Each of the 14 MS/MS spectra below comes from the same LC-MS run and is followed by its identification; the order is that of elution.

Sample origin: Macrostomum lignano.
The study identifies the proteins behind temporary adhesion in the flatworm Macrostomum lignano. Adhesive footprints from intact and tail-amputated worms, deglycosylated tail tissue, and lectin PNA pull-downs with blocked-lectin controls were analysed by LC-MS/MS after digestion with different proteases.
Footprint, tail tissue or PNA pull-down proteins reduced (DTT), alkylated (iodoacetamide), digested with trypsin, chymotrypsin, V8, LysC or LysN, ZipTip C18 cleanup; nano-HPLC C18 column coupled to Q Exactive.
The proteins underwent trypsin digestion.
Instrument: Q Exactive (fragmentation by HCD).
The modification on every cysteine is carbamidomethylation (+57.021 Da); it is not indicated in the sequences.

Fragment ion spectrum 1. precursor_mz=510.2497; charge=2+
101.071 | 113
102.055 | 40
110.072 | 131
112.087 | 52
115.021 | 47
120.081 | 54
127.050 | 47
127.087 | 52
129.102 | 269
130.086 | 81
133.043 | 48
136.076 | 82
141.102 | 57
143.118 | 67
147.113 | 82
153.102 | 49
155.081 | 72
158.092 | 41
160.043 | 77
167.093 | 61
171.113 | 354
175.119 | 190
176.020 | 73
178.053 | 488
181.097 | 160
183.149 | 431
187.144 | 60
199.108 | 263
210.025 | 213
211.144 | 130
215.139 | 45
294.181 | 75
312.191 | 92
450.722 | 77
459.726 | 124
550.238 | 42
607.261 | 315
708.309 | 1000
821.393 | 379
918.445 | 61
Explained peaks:
y6	708.309
PI-CO internal	183.149
y7	821.393
a2	171.113
y5	607.261
b2	199.108
y1	175.119
b2-H2O	181.097
PI internal	211.144
y8++	459.726
b3	312.191
y8-H2O++	450.722
b3-H2O	294.181
y8	918.445
IT-CO internal	187.144
imm R-NH3	112.087
imm C(cam)	133.043
IT internal	215.139
y4	550.238
y1-NH3	158.092
Shortlist:
1. TPITGCNTR (0.99)
Calculated mass: 1018.4866 Da
Precursor mass error: -1.7 ppm

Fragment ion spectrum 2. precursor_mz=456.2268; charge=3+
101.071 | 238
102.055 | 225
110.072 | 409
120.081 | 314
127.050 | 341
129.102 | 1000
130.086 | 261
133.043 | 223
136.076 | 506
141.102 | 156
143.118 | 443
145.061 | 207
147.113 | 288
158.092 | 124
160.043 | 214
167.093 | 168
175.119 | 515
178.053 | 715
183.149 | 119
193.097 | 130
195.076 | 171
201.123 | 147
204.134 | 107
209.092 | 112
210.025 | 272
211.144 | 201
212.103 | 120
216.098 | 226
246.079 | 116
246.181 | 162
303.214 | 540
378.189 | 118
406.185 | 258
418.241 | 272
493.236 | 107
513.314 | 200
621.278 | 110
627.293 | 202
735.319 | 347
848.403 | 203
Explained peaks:
y1	175.119
imm H	110.072
y6	735.319
y3	406.185
imm C(cam)	133.043
y7	848.403
y11++	627.293
b2	211.144
y1-NH3	158.092
a2	183.149
y5	621.278
y8++	493.236
Shortlist:
1. LPGNHLNNTCAR (0.99)
Calculated mass: 1365.6572 Da
Precursor mass error: +1.0 ppm

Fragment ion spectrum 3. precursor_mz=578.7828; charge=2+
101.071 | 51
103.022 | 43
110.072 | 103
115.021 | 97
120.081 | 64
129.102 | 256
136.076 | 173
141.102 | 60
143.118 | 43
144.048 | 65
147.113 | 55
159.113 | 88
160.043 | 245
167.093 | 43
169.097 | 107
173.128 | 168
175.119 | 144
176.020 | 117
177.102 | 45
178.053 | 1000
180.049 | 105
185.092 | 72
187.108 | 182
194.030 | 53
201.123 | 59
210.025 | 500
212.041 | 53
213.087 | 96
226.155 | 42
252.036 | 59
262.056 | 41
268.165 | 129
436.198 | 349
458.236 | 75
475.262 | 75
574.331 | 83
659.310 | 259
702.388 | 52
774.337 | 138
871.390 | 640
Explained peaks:
y8	871.390
y8++	436.198
y6	659.310
b2	187.108
y1	175.119
y7	774.337
b3-H2O	268.165
b2-H2O	169.097
a2	159.113
y4	458.236
Shortlist:
1. VSVPDSNGPER (0.99)
Calculated mass: 1155.5520 Da
Precursor mass error: -0.8 ppm

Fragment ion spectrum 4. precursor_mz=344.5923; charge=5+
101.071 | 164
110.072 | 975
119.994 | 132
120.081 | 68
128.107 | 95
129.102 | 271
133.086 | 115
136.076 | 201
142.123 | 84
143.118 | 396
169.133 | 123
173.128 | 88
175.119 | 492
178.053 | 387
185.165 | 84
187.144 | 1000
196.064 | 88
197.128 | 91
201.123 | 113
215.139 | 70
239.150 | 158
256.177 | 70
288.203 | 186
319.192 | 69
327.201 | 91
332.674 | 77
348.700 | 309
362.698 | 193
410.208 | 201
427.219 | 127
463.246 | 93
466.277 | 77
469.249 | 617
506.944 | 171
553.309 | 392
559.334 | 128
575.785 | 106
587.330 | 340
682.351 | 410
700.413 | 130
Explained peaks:
TI-CO internal	187.144
imm H	110.072
y11+++	469.249
y1	175.119
y5	682.351
y4	553.309
y6++	410.208
imm Y	136.076
y12+++	506.944
b2	201.123
y9++	575.785
TI-H2O internal	197.128
a2	173.128
y5-H2O++	332.674
y3	466.277
TI internal	215.139
VR internal	256.177
Shortlist:
1. VTIVRPYAHESYKR (0.99)
Calculated mass: 1717.9264 Da
Precursor mass error: -0.7 ppm

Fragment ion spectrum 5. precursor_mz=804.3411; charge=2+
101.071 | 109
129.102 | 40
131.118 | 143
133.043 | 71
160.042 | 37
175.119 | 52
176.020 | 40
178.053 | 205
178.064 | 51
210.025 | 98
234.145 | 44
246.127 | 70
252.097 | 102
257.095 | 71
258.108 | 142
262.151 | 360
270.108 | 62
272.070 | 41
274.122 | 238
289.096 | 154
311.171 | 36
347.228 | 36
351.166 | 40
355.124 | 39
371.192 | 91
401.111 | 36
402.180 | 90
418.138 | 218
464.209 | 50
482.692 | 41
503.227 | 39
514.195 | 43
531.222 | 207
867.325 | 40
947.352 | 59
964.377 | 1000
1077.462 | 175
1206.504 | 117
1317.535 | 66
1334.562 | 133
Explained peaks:
y8	964.377
y2	262.151
b2	274.122
CQE internal	418.138
b4	531.222
y9	1077.462
CQ internal	289.096
QE internal	258.108
y11	1334.562
y10	1206.504
imm Q	101.071
QEL internal	371.192
b3	402.180
imm C(cam)	133.043
a2	246.127
y11-NH3	1317.535
y8-NH3	947.352
y1	175.119
y4	464.209
b4-NH3	514.195
y8++	482.692
y7	867.325
a4	503.227
Shortlist:
1. ICQELPNCESDSR (0.99)
Calculated mass: 1606.6716 Da
Precursor mass error: -2.4 ppm

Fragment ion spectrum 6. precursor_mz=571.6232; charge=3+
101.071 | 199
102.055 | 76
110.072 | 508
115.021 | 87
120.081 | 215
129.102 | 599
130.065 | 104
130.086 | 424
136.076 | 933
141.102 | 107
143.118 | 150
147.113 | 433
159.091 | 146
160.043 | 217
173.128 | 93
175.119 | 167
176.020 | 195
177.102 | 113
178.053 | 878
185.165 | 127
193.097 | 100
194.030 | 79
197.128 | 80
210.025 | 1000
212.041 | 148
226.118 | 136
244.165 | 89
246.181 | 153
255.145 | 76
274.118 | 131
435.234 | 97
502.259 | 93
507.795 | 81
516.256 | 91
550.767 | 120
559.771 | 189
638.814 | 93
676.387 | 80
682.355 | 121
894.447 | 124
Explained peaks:
imm Y	136.076
y1-H2O	129.102
imm H	110.072
y1	147.113
y1-NH3	130.086
b10++	559.771
y2	246.181
imm W	159.091
b8	894.447
y5	682.355
b10-H2O++	550.767
PVTH internal	435.234
b9++	516.256
Shortlist:
1. GGYYRPVTHSWYVK (0.90)
Calculated mass: 1711.8471 Da
Precursor mass error: +0.4 ppm

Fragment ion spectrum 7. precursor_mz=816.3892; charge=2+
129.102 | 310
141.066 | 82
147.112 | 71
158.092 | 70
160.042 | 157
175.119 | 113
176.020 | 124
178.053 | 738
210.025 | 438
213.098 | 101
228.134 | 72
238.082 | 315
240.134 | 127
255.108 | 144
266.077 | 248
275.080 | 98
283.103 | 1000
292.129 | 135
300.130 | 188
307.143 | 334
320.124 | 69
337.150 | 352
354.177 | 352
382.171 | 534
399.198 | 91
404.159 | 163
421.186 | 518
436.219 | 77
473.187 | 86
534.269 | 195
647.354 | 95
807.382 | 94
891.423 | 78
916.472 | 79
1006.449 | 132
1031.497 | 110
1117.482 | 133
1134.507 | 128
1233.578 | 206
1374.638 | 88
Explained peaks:
b2-H2O	240.134
y1	175.119
y8	1031.497
parent-H2O++	807.382
y11	1374.638
y7	916.472
y1-NH3	158.092
Shortlist:
1. EKDDLDEQIELER (0.90)
Calculated mass: 1630.7686 Da
Precursor mass error: -2.9 ppm

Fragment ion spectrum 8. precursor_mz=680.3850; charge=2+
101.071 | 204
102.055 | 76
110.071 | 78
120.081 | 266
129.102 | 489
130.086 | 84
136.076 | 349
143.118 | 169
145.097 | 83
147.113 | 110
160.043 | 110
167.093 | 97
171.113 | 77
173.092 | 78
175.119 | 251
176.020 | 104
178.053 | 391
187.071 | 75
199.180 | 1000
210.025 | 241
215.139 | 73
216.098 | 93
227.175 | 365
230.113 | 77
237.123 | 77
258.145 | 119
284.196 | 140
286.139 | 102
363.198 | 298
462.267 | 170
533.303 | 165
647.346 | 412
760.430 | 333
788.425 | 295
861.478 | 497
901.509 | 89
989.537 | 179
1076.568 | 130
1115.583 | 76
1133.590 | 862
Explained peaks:
a2	199.180
y11	1133.590
y8	861.478
y6	647.346
b2	227.175
y7	760.430
y3	363.198
y1	175.119
imm Q	101.071
y9	989.537
y4	462.267
LG-CO internal	143.118
y5	533.303
b3	284.196
y10	1076.568
LGS internal	258.145
SQ internal	216.098
QT internal	230.113
LG internal	171.113
y11-H2O	1115.583
TL internal	215.139
Shortlist:
1. LLGSQTLNAVSTR (0.99)
Calculated mass: 1358.7518 Da
Precursor mass error: +2.7 ppm

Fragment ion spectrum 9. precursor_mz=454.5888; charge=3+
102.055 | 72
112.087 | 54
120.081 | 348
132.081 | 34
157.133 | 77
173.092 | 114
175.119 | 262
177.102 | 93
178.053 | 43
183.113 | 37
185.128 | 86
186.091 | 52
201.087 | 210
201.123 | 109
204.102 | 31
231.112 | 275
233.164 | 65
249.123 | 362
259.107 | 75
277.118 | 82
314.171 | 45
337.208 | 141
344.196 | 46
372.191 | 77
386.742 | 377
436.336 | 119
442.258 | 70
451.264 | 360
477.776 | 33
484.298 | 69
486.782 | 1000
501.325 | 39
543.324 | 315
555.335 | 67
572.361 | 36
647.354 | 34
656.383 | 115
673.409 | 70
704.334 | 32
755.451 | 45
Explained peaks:
y9++	486.782
y7++	386.742
a2	249.123
y8++	451.264
imm F	120.081
y10++	543.324
y1	175.119
AE internal	201.087
y6++	337.208
y6-NH3	656.383
TA internal	173.092
VT internal	201.123
IA internal	185.128
b2	277.118
IA-CO internal	157.133
b3-H2O	372.191
b2-H2O	259.107
a1	102.055
y6	673.409
y8-H2O++	442.258
y4-NH3	484.298
y5-NH3	555.335
imm R-NH3	112.087
IAE internal	314.171
y7-NH3	755.451
y4	501.325
VT-H2O internal	183.113
y5	572.361
y9-H2O++	477.776
Shortlist:
1. EFIAEVTAGLRR (0.99)
Calculated mass: 1360.7463 Da
Precursor mass error: -1.3 ppm

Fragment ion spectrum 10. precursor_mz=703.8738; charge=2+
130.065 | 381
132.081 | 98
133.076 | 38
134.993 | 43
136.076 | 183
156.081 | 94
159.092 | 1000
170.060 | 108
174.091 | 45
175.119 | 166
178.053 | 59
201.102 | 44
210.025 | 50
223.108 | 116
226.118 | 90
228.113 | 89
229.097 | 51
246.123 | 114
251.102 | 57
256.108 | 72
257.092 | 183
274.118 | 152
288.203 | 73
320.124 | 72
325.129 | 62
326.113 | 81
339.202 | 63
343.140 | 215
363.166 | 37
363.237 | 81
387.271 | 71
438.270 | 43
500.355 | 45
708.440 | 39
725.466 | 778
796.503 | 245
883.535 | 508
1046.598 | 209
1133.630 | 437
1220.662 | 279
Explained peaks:
imm W	159.092
y6	725.466
y8	883.535
y10	1133.630
y11	1220.662
y7	796.503
b3-H2O	343.140
y9	1046.598
imm Y	136.076
y1	175.119
b2	274.118
SY-CO internal	223.108
a2	246.123
PQ internal	226.118
y6++	363.237
y2	288.203
b2-H2O	256.108
y3	387.271
PQI internal	339.202
SY internal	251.102
y4	500.355
PQIV internal	438.270
y6-NH3	708.440
Shortlist:
1. WSSYSAPQIVLR (0.99)
Calculated mass: 1405.7354 Da
Precursor mass error: -1.7 ppm

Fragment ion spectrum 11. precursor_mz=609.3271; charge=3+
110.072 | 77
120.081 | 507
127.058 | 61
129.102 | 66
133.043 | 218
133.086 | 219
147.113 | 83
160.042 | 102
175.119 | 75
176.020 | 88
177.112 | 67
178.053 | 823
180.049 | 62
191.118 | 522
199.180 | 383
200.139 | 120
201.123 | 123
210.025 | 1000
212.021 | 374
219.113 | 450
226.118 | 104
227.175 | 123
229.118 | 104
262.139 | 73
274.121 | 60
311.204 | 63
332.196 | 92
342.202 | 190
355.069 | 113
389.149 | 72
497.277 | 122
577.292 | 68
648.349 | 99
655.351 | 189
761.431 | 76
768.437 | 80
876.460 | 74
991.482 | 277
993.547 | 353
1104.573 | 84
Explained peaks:
a2	191.118
imm F	120.081
b2	219.113
y10	993.547
imm C(cam)	133.043
ILD internal	342.202
y7	655.351
y10++	497.277
b3	332.196
y1	147.113
y8	768.437
imm H	110.072
DIC internal	389.149
y11++	577.292
y1-H2O	129.102
Shortlist:
1. AFILDICPQIGSHGAVK (0.90)
Calculated mass: 1824.9556 Da
Precursor mass error: +2.1 ppm

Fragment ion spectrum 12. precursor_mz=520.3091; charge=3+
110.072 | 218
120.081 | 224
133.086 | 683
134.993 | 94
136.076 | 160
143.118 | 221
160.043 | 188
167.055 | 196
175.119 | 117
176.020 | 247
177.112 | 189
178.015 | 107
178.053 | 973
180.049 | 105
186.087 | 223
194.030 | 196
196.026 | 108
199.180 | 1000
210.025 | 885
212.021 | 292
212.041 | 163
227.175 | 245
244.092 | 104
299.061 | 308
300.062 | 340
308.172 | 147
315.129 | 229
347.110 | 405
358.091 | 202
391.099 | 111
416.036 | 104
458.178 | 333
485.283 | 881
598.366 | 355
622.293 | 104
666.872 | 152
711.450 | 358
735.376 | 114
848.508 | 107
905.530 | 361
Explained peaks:
a2	199.180
y5	485.283
y9	905.530
y7	711.450
y6	598.366
b2	227.175
ANE internal	315.129
imm H	110.072
y13++	666.872
LGH internal	308.172
y1	175.119
y8	848.508
Shortlist:
1. IIANELGHLLPGVGR (0.99)
Calculated mass: 1557.8991 Da
Precursor mass error: +4.1 ppm

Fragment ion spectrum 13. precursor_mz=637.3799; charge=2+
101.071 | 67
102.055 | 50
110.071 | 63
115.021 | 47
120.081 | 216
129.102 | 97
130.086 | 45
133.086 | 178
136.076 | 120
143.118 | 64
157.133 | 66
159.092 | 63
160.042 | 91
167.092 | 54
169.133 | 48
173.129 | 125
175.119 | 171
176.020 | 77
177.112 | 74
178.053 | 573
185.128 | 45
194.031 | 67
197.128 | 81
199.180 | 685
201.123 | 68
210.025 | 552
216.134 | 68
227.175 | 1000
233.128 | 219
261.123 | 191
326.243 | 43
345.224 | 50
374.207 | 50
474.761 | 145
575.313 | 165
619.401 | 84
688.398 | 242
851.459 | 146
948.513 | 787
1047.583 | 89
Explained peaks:
b2	227.175
y8	948.513
a2	199.180
y6	688.398
PY-CO internal	233.128
PY internal	261.123
y1	175.119
y5	575.313
y7	851.459
y8++	474.761
imm Y	136.076
y9	1047.583
VP internal	197.128
y3	345.224
imm E	102.055
PYL internal	374.207
VP-CO internal	169.133
b3	326.243
Shortlist:
1. LLVPYLTEAVR (0.99)
Calculated mass: 1272.7442 Da
Precursor mass error: +0.8 ppm

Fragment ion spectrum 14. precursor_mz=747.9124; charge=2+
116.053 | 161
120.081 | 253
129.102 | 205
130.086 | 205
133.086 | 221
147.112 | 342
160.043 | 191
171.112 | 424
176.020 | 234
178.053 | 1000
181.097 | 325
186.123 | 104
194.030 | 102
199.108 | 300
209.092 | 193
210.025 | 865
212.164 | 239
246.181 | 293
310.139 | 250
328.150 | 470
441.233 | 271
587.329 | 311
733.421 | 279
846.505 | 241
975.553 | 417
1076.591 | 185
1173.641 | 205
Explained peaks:
PTE internal	328.150
y8	975.553
y1	147.112
a2	181.097
y10++	587.329
y2	246.181
y6	733.421
IPTE internal	441.233
PTE-H2O internal	310.139
y7	846.505
y1-NH3	130.086
y1-H2O	129.102
y10	1173.641
b2	209.092
y9	1076.591
Shortlist:
1. (pyro)-QPIPTELWTSIVK (0.99)
Calculated mass: 1493.8130 Da
Precursor mass error: -1.8 ppm